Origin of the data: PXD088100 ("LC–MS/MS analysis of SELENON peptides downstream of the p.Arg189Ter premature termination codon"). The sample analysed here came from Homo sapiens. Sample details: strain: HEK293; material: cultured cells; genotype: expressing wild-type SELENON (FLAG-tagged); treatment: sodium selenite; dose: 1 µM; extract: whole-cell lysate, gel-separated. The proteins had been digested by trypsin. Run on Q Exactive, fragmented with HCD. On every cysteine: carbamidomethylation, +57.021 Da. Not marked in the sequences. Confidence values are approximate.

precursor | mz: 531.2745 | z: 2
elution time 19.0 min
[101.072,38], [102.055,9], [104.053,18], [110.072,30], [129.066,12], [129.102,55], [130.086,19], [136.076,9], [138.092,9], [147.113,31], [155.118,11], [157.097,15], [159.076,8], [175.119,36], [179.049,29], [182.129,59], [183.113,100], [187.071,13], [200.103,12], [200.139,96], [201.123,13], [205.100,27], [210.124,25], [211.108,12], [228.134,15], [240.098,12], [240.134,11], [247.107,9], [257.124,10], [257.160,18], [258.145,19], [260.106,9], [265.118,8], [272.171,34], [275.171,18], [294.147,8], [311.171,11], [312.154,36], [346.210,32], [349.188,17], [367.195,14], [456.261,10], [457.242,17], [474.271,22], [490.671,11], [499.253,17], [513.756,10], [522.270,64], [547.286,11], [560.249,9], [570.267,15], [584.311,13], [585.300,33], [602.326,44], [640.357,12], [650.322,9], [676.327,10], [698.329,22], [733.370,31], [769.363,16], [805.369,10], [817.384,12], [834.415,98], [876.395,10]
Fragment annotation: y1 +K 147.113, y2 +Q 275.171, y3 +A 346.210, y4 +Q 474.271, y5 +Q 602.326, y6 +M 733.370, y7 +T 834.415, b2 +QV 228.134, y1-H2O 129.102, y1-NH3 130.086, y2-H2O 257.160, y2-NH3 258.145, y4-H2O 456.261, y4-NH3 457.242, y5-NH3 585.300, y7-NH3 817.384, b2-H2O 210.124, b2-NH3 211.108, b3-H2O 311.171, b3-NH3 312.154, b5-H2O 570.267, b6-H2O 698.329, b7-H2O 769.363, a1 101.072, a2 200.139, parent-H2O 2+ 522.270, internal-VT-H2O 183.113, internal-QA 200.103, internal-VT 201.123, internal-QQ 257.124, internal-MQ 260.106, immonium M 104.053
Interpretation: QVTMQQAQK
Chance of being right: 99%
PTMs: none; Formula: C43H76N14O15S; Theoretical neutral mass: 1060.5335 Da; Specificity: one end was not made by the enzyme; Order not shown by the fragments: Q1-V2